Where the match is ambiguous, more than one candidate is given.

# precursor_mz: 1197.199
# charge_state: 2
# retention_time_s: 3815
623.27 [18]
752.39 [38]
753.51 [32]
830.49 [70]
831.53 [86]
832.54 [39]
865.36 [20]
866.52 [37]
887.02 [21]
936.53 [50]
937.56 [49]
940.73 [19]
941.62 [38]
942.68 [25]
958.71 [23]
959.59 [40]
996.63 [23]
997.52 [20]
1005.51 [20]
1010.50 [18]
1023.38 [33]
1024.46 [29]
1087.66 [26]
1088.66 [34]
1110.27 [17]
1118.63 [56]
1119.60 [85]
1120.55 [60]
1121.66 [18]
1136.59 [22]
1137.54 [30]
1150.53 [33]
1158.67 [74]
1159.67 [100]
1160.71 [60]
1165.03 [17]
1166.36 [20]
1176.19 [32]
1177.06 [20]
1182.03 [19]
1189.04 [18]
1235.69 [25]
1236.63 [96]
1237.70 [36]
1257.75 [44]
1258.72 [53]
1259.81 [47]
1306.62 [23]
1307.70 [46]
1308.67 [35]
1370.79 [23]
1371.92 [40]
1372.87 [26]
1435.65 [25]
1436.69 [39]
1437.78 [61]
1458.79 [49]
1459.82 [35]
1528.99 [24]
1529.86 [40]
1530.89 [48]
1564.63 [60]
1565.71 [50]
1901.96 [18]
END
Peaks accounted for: 623.27 b3, 752.39 b4, 830.49 y3, 865.36 b5, 936.53 b6, 940.73 y4-H2O, 958.71 y4, 1005.51 b7-H2O, 1023.38 b7, 1087.66 y5, 1136.59 b8, 1158.67 y6, 1189.04 precursor-NH3^2, 1235.69 b9, 1257.75 y7, 1306.62 b10, 1370.79 y8, 1435.65 b11, 1528.99 y10
Leading candidate: [TMT6plex]-TYEEIASLVAEQPK[TMT6plex]K[TMT6plex] (99%)
Molecular formula: C100[13C]12H184N21[15N]3O32
Monoisotopic mass: 2392.3822 Da
Matched intensity: 25%
Bonds covered: 10 of 14
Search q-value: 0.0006
From protein: Sorting nexin-9 (Snx9, Q91VH2)
Species: Mus musculus
Measured neutral mass: 2392.383 Da

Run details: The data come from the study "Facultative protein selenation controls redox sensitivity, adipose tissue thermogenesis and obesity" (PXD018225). This one is from Mus musculus. The study developed a mass spectrometric method to detect selenium incorporated into proteins in place of sulfur, focusing on thermogenic adipose tissue in mice. It examined facultative selenocysteine incorporation at cysteine sites such as UCP1 C253 and the effect of dietary selenium supplementation. The proteins underwent trypsin digestion. Recorded with CID fragmentation (instrument: LTQ Orbitrap Velos). The fragment scans are low resolution (about ±0.5 m/z).